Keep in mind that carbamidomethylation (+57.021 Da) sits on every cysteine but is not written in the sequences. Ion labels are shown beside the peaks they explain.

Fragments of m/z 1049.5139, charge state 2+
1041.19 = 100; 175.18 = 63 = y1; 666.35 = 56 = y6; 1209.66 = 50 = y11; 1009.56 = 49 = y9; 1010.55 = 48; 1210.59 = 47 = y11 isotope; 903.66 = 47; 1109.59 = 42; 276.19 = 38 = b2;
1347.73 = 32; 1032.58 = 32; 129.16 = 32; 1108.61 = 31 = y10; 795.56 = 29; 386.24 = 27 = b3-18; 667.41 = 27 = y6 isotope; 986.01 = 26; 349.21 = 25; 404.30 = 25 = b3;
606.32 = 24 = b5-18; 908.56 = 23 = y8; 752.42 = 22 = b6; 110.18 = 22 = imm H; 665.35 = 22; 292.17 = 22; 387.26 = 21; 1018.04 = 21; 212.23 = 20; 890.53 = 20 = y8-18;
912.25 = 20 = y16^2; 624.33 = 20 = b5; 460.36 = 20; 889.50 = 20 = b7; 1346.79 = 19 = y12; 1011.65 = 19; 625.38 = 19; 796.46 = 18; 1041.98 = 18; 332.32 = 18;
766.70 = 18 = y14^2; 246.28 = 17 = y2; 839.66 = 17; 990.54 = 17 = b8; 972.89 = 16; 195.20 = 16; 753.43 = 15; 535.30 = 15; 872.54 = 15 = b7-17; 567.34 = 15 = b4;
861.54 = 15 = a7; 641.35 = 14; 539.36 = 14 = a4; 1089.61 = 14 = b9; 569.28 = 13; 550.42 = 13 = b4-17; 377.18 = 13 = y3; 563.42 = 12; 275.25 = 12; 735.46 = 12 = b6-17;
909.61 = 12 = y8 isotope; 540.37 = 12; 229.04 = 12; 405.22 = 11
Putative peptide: KFQYGQHTVTLETGMMAR
Confidence: high
Calculated mass: 2097.0136 Da
Precursor mass error: -0.2 ppm
Matched intensity: 49%
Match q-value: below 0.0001
Precursor neutral mass: 2097.013 Da
Residues whose order the peaks leave open: K1-F2, L11-E12, T13-M15

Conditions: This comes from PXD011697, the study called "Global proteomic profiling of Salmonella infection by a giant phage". Protease for the digest: trypsin. For these measurements the instrument was Orbitrap Fusion Lumos. Fragments were measured at unit resolution, so match them within 0.5 m/z.